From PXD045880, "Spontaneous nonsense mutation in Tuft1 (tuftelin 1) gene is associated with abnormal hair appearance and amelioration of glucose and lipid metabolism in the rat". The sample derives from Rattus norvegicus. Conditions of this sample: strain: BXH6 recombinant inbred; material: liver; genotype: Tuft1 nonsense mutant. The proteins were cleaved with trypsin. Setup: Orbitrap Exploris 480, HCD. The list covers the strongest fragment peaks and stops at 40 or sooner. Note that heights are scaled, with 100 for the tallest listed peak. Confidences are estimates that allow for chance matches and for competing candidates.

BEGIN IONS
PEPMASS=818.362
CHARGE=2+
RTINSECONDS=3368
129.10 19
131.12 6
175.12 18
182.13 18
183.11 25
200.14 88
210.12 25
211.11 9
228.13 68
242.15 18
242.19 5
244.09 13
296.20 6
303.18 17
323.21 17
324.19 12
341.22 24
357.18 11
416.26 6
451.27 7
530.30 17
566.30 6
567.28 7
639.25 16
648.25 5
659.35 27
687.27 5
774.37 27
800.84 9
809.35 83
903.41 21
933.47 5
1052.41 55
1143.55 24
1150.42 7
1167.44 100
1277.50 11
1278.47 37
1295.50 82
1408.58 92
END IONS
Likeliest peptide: QVIQDC[Methylthio]EDENIQR [high, 99%]
Mods: methylthio (MMTS) blocking on C6
Calculated mass: 1634.7029 Da
Bonds covered: 11 of 12
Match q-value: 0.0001
Source protein: Integrin alpha-1 (Itga1, P18614)
Measured neutral mass: 1634.709 Da
Residues whose order the peaks leave open: Q1-V2
What each peak is: 175.12 y1; 200.14 a2; 210.12 b2-H2O; 211.11 b2-NH3; 228.13 b2; 242.15 internal IQ; 244.09 internal QD; 303.18 y2; 323.21 b3-H2O; 324.19 b3-NH3; 341.22 b3; 357.18 internal IQD; 416.26 y3; 451.27 b4-H2O; 530.30 y4; 566.30 b5-H2O; 567.28 b5-NH3; 639.25 y10-H2O^2+; 648.25 y10^2+; 659.35 y5; 774.37 y6; 809.35 p-H2O^2+; 903.41 y7; 1052.41 y8; 1150.42 y9-NH3; 1167.44 y9; 1277.50 y10-H2O; 1278.47 y10-NH3; 1295.50 y10; 1408.58 y11